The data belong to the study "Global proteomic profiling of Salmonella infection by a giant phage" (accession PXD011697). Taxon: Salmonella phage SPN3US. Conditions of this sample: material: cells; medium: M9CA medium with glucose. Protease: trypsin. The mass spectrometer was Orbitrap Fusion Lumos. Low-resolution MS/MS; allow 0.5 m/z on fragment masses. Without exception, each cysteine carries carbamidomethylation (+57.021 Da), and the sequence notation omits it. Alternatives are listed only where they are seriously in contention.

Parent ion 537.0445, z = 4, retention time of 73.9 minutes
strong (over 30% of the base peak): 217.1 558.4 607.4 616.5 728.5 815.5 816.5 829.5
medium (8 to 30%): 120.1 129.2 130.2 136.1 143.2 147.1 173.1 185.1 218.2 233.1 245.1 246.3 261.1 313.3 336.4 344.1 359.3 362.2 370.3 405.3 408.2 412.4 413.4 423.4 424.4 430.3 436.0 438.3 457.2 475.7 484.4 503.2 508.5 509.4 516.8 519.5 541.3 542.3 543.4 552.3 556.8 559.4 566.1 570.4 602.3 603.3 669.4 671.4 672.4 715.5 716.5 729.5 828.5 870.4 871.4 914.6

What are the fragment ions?
147.1 y1 +K, 359.3 y3 +LV, 430.3 y4 +A, 558.4 y5 +Q, 671.4 y6 +I, 728.5 y7 +G, 815.5 y8 +S, 408.2 y8++, 914.6 y9 +V, 508.5 y10++ +T, 870.4 b7, 484.4 b8++ +P, 566.1 b9++ +Y, 616.5 b10++ +T, 541.3 y5-NH3, 607.4 b10-H2O++, 120.1 immonium F, 136.1 immonium Y, 559.4 y5 iso1, 672.4 y6 iso1, 729.5 y7 iso1, 816.5 y8 iso1, 871.4 b7 iso1

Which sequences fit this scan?
KKYDFSTPYTVSGIQALVK
Certainty: 99%
Other candidates: none close

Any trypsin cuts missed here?
The enzyme failed to cut after K1 and K2, giving a count of 2.